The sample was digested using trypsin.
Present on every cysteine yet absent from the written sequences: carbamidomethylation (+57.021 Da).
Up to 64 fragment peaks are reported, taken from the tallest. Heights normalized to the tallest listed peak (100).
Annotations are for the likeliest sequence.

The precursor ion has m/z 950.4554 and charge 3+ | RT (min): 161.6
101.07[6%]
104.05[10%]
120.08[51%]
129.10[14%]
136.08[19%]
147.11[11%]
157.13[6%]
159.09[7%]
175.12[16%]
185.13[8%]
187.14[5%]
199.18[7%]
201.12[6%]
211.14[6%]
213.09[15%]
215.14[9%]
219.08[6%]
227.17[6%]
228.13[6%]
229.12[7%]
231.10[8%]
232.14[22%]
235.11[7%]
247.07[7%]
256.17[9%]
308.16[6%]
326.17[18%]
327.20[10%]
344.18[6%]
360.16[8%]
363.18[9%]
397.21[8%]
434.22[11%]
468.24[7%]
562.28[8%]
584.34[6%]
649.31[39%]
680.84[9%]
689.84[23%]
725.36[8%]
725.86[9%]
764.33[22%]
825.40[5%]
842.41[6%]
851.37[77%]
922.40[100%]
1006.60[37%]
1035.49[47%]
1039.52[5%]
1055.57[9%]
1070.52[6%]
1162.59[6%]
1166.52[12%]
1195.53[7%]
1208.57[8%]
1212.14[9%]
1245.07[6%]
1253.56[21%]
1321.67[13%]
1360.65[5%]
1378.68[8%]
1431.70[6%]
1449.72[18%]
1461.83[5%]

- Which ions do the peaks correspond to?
  175.12: y1+ | 232.14: y2+ | 363.18: y3+ | 434.22: y4+ | 562.28: y5+ | 649.31: y6+ | 764.33: y7+ | 851.37: y8+ | 922.40: y9+ | 1035.49: y10+ | 1166.52: y11+ | 1253.56: y12+ | 1360.65: y26++ | 231.10: b2+ | 344.18: b3+ | 1208.57: b11+ | 1321.67: b12+ | 1378.68: b13+ | 689.84: b13++ | 1449.72: b14+ | 725.36: b14++ | 842.41: b16++ | 1245.07: y24-NH3++ | 213.09: b2-H2O+ | 326.17: b3-H2O+ | 397.21: b4-H2O+ | 468.24: b5-H2O+ | 825.40: b8-H2O+ | 680.84: b13-H2O++ | 1431.70: b14-H2O+ | 157.13: internal IA-CO | 185.13: internal IA | 187.14: internal TI-CO | 199.18: internal IL-CO | 201.12: internal DI-CO | 215.14: internal TI | 219.08: internal SM | 227.17: internal IL | 229.12: internal DI | 235.11: internal FS | 256.17: internal IAA | 101.07: imm. Q | 104.05: imm. M | 120.08: imm. F | 725.86: b14++ isotope

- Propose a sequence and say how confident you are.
  ETIAAEDILHDLGAFSMIASDSQAMGR
Assignment confidence: 0.99
Not ruled out: none in contention

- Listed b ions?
  b2, b3, b11, b12, b13, b14 and b16.

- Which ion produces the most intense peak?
  Assignment for m/z 922.40: y9+, i.e. the last 9 residues (ASDSQAMGR), charge 1+.

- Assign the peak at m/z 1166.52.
  The peak at m/z 1166.52 is the ion y11+, which here means the last 11 residues (MIASDSQAMGR), charge 1+.